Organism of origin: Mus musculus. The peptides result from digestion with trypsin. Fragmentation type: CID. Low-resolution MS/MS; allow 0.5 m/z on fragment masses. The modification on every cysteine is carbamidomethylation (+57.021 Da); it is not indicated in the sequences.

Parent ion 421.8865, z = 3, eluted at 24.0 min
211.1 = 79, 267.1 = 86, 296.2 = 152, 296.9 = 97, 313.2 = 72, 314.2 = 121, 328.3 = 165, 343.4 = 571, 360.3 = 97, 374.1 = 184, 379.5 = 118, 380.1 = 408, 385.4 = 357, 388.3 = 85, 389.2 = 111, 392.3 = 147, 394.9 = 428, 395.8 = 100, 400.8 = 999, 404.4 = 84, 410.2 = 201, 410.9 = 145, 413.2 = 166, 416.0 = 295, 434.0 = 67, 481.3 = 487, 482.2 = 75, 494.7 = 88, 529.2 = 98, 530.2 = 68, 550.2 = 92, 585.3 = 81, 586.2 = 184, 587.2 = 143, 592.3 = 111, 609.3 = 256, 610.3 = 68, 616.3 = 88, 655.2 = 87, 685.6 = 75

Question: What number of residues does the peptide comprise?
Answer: It contains 10 residues.

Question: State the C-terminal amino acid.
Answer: It is lysine (K).

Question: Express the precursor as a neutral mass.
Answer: 1262.638 Da, calculated as (m/z − 1.00728) × 3.

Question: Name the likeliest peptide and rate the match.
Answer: M[Oxidation]QHLEQTLNK[Label:13C(6)], 0.98

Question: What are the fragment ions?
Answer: 267.1 -> y2; 328.3 -> b5^2; 380.1 -> y3; 392.3 -> b6^2; 413.2 -> b3; 416.0 -> prec-H2O^3; 481.3 -> y4; 482.2 -> y4 M+1; 494.7 -> y8^2; 609.3 -> y5; 610.3 -> y5 M+1; 655.2 -> b5

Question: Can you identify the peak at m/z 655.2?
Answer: m/z 655.2 represents b5, namely the first 5 residues (MQHLE), charge 1+.